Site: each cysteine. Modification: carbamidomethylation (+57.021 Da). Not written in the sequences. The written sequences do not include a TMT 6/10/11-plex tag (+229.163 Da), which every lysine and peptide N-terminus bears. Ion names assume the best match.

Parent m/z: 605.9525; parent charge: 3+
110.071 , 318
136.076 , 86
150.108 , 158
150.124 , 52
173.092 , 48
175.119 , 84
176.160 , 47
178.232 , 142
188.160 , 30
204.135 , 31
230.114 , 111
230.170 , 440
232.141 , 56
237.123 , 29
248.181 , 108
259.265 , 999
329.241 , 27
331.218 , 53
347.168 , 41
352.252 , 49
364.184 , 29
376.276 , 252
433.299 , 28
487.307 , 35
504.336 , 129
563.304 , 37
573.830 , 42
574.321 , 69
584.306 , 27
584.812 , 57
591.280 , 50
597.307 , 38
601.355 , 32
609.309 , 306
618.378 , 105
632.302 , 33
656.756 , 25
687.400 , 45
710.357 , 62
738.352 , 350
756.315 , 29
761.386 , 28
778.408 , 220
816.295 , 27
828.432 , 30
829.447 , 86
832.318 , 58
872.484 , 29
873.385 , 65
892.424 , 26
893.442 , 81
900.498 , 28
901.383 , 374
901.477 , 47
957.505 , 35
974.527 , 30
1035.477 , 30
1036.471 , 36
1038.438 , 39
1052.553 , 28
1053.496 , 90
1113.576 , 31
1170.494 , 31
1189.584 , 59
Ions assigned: 376.276 (y1 +K), 504.336 (y2 +Q), 618.378 (y3 +N), 778.408 (y4 +C), 331.218 (b1 +T), 609.309 (b3 +YD), 738.352 (b4 +E), 901.383 (b5 +M(diox)), 1038.438 (b6 +H), 656.756 (b8++ +CN), 487.307 (y2-NH3), 601.355 (y3-NH3), 761.386 (y4-NH3), 710.357 (a4), 873.385 (a5), 110.071 (immonium H), 136.076 (immonium Y), 230.170 (intact tag)
Peptide call: TYDEM(diox)HCNQK
Est. probability: 90%
Modified residues: dioxidation on M5; Chemical formula: C69[13C]8H120N18[15N]2O26S2; Matched intensity: 47%; Bonds covered: 8 of 9; Source protein: Stage V sporulation protein AD (spoVAD, P40869); Protein positions: 40-49; Protein's organism: Bacillus subtilis; Precursor neutral mass: 1814.836 Da; Order taken from the database: Y2-D3

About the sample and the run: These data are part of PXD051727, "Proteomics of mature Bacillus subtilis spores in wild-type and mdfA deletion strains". Sampled organism(s): Bacillus subtilis PY79. The sample: strain: PY79; material: mature spores; extract: high pH reversed-phase peptide fraction; fraction: 2. The proteins underwent trypsin digestion. Data acquired on Orbitrap Fusion.